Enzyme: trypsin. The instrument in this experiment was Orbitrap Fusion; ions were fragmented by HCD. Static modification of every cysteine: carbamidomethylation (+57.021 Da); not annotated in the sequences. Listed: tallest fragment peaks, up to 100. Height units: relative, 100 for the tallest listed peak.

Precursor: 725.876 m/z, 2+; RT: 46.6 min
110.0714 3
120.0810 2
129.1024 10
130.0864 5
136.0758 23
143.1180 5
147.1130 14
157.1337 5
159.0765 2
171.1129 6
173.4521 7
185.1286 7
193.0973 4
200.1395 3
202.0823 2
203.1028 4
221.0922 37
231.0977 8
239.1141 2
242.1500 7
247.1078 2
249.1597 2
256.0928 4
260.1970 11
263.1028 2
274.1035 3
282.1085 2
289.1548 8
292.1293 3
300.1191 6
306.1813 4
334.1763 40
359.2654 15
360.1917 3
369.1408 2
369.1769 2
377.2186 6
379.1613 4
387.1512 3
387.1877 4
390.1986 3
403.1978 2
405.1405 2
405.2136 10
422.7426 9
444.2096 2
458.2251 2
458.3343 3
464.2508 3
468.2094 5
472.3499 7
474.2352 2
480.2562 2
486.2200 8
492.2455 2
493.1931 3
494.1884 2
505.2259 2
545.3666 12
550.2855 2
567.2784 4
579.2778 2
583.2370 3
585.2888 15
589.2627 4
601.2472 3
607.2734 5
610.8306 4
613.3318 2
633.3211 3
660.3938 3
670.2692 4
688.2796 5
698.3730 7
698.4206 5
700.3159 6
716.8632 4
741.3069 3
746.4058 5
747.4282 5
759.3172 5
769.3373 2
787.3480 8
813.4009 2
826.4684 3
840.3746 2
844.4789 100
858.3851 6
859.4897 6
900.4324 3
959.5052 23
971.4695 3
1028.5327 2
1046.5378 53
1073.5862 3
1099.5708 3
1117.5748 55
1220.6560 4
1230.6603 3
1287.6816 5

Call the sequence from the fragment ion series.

With a charge of 2+, the precursor at m/z 725.876 amounts to 1449.737 Da as a neutral molecule.

y ladder as read from the C-terminus, with water plus a proton (19.018) as the base:
y1 147.1130: +128.0952 = K
y2 260.1970: +113.0840 = L/I
y3 359.2654: +99.0684 = V
y4 458.3343: +99.0689 = V
y5 545.3666: +87.0323 = S
y6 660.3938: +115.0272 = D
y7 747.4282: +87.0344 = S
y8 844.4789: +97.0507 = P
y9 959.5052: +115.0263 = D
y10 1046.5378: +87.0326 = S
y11 1117.5748: +71.0370 = A
y12 1230.6603: +113.0855 = L/I
y13 1287.6816: +57.0213 = G
MH+ exceeds the last y ion by 163.06, corresponding to Y

We read the b series from the N-terminus, starting from a proton (1.007):
b2 221.0922: +220.0849 = a gap consistent with G + Y
b3 334.1763: +113.0841 = L/I
b4 405.2136: +71.0373 = A
b5 492.2455: +87.0319 = S
b6 607.2734: +115.0279 = D

The matched sequence, YGIASDPSDSVVIK, has a theoretical mass of 1449.735 Da. The masses do not tell L from I, so that choice is not read from the ladders.

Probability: 99%
Explained peaks:
844.4789  y8
1117.5748  y11
1046.5378  y10
334.1763  b3
221.0922  b2
136.0758  imm Y
959.5052  y9
359.2654  y3
585.2888  internal PSDSVV
147.1130  y1
545.3666  y5
260.1970  y2
405.2136  b4
129.1024  y1-18
422.7426  y8^2
486.2200  internal PSDSV
242.1500  internal GIA
185.1286  internal IA
377.2186  a4
300.1191  internal SDP
171.1129  internal GI
143.1180  internal GI-28
607.2734  b6
747.4282  y7
157.1337  internal IA-28
1287.6816  y13
130.0864  y1-17
306.1813  a3
589.2627  b6-18
716.8632  p-18^2
256.0928  internal ASD-18
193.0973  a2
387.1877  internal IASD
458.3343  y4
387.1512  internal SDPS
660.3938  y6
274.1035  internal ASD
1099.5708  y11-18
826.4684  y8-18
464.2508  a5
1230.6603  y12
159.0765  internal AS
474.2352  b5-18
1028.5327  y10-18
550.2855  y11-18^2
492.2455  b5
579.2778  a6
282.1085  internal SDP-18
480.2562  y9^2